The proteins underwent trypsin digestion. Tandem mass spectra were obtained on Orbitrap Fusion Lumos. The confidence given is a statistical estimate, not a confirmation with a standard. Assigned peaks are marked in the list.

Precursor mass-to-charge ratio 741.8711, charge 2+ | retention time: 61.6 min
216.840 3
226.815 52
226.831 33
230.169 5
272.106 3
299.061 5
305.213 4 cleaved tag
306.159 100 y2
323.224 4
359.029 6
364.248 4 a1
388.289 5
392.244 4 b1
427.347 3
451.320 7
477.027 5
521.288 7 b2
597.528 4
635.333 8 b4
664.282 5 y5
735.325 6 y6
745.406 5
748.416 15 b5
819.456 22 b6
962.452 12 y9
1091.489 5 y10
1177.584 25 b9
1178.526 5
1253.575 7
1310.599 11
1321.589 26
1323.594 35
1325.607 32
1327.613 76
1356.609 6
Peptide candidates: {"[TMTpro]-SEGGIAWGDMR": 0.99}
Monoisotopic mass: 1481.7258 Da
Backbone bonds with an ion: 6 of 10
Precursor neutral mass: 1481.728 Da